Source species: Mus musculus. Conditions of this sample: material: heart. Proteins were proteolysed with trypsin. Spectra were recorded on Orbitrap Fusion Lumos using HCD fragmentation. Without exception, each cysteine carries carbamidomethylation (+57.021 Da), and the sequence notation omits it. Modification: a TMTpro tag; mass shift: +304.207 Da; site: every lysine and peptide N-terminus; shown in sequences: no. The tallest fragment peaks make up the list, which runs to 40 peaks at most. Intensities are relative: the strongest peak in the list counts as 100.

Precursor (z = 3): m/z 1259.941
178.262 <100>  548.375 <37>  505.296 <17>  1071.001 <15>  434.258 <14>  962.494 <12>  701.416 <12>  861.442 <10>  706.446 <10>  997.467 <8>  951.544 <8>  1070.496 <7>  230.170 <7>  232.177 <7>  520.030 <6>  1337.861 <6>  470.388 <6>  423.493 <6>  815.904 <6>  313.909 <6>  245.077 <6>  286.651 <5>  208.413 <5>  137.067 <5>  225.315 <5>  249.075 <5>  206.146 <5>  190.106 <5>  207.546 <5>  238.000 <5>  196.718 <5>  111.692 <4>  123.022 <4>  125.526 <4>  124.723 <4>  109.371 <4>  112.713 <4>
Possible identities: {"EAPVCTPESM(ox)SSEDMLFMLYTSGSTGTPK": 0.30, "EAPVCTPESMSSEDMLFM(ox)LYTSGSTGTPK": 0.30, "EAPVCTPESMSSEDM(ox)LFMLYTSGSTGTPK": 0.25}
Localization is not certain.
Marked peaks (best match): y2 = 548.375 | b2 = 505.296 | b1 = 434.258 | b6 = 962.494 | b4 = 701.416 | b5 = 861.442 | y4 = 706.446 | y7 = 951.544